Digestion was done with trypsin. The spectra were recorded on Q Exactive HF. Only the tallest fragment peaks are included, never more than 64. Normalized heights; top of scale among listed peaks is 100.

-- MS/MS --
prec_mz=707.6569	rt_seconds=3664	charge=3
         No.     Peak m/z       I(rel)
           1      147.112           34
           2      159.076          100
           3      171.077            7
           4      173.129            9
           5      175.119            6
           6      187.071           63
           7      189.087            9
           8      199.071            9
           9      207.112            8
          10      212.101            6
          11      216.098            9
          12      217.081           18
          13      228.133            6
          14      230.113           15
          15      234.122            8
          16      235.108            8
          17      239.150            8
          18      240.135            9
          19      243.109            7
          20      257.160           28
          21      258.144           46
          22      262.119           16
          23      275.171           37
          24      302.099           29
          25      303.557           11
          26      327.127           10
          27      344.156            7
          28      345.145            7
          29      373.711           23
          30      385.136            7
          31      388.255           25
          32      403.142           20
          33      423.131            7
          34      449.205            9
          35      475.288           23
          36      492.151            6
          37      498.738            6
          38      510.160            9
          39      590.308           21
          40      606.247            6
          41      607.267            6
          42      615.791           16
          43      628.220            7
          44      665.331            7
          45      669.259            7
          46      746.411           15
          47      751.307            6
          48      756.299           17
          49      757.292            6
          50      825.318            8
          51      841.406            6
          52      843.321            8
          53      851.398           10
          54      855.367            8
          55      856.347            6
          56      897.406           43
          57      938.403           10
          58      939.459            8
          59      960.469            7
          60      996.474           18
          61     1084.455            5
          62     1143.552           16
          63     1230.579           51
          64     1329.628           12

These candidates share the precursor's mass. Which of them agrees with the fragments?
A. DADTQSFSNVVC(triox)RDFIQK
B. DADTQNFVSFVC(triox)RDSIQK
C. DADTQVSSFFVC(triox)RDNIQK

Select B (DADTQNFVSFVC(triox)RDSIQK).

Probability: 90%
Fragment ions: y1+ (147.112), a2+ (159.076), b2+ (187.071), internal-DT-CO (189.087), internal-DT-H2O (199.071), internal-SF-CO (207.112), internal-TQ-H2O (212.101), internal-DT (217.081), internal-TQ (230.113), internal-NF-CO (234.122), internal-SF (235.108), internal-QN (243.109), y2-H2O+ (257.160), y2-NH3+ (258.144), internal-NF (262.119), y2+ (275.171), b3+ (302.099), internal-TQN (344.156), y6++ (373.711), b4-H2O+ (385.136), y3+ (388.255), b4+ (403.142), internal-C(triox)RD (423.131), y7++ (449.205), y4+ (475.288), y8++ (498.738), internal-C(triox)RDS (510.160), y5+ (590.308), y10++ (615.791), b6-NH3+ (628.220), y11++ (665.331), y6+ (746.411), y14-NH3++ (851.398), y7+ (897.406), y8+ (996.474), y9+ (1143.552), y10+ (1230.579), y11+ (1329.628)